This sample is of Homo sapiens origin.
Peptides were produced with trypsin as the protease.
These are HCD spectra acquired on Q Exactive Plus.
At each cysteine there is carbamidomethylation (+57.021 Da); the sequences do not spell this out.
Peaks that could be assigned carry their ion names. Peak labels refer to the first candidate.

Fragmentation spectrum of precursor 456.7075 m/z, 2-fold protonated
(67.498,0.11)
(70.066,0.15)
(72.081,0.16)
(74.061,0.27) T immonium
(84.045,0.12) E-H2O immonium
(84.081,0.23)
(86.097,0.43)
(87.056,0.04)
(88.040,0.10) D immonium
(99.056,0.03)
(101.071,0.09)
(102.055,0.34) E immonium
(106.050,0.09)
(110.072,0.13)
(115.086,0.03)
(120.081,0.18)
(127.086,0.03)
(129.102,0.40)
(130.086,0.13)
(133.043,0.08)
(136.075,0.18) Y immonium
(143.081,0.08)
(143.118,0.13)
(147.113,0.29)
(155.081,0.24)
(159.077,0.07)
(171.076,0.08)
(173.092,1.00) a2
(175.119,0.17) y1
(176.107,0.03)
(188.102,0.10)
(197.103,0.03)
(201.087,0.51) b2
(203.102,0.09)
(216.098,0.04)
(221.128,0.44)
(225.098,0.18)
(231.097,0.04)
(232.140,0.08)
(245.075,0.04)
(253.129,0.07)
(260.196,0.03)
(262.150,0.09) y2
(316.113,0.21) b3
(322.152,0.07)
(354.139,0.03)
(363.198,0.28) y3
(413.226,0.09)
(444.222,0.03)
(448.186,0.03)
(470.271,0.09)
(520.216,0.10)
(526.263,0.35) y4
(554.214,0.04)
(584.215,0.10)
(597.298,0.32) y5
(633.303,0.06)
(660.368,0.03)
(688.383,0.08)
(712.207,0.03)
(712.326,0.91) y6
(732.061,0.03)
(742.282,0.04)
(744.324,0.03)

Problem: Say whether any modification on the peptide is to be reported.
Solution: No reportable modification.

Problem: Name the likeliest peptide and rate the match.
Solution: {"AEDAYTSR": "secure"}